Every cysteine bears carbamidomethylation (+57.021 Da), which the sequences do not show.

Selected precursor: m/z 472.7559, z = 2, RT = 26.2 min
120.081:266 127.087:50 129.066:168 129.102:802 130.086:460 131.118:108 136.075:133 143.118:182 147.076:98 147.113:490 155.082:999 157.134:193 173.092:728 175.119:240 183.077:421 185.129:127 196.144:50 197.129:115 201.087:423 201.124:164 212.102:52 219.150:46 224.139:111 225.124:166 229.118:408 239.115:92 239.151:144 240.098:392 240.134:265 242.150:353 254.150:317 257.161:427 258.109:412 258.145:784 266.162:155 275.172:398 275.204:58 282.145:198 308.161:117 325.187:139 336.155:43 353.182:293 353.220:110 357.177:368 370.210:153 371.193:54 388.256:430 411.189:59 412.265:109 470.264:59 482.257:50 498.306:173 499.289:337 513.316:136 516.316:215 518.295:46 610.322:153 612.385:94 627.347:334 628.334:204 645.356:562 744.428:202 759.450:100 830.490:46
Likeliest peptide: EAVEQLQK (firm, 99%)
Molecular formula: C40H69N11O15 | Explained intensity: 66% | Precursor neutral mass: 943.497 Da | Residues the ladder does not order: E1-A2
Matched peaks: y1-H2O at 129.10; y1-NH3 at 130.09; y1 at 147.11; a2 at 173.09; b2-H2O at 183.08; b2 at 201.09; int(VE-CO) at 201.12; int(VE) at 229.12; int(EQ-H2O) at 240.10; int(QL) at 242.15; y2-H2O at 257.16; int(EQ) at 258.11; y2-NH3 at 258.15; y2 at 275.17; b3-H2O at 282.15; int(EQL-H2O) at 353.18; int(VEQ) at 357.18; int(QLQ) at 370.21; int(EQL) at 371.19; y3 at 388.26; b4-H2O at 411.19; int(VEQL) at 470.26; y4-H2O at 498.31; y4-NH3 at 499.29; y4 at 516.32; y5-H2O at 627.35; y5-NH3 at 628.33; y5 at 645.36; y6 at 744.43

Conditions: The protease here was trypsin. Source instrument: Q Exactive.